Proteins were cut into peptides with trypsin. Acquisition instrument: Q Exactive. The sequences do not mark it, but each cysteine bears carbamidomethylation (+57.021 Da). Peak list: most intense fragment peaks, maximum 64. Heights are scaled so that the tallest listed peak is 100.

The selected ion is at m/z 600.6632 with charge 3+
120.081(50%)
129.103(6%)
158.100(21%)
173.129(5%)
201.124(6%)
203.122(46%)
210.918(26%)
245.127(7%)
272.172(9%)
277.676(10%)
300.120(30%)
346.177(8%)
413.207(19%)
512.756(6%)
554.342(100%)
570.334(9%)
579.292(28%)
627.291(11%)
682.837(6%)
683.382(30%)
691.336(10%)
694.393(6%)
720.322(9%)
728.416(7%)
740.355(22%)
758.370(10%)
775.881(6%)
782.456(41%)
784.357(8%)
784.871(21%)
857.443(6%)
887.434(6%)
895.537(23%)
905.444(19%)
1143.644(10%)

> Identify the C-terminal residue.
Arginine, written R.

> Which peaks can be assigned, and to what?
ion	m/z
y2	272.172
y5	554.342
y5^2	277.676
y6	683.382
y7	782.456
y8	895.537
y10	1143.644
y12^2	694.393
b3	300.120
b4	413.207
b7	758.370
b8	905.444
b7-18	740.355
b8-18	887.434
int(PF)	245.127
int(PFT)	346.177
F immonium	120.081

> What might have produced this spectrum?
PSDLPFTFLVEPGKPR
Estimated probability: 99%
Close rivals: -

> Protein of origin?
SCP2 domain-containing protein (BruAb2_0890, Q577A7), residues 54 to 69.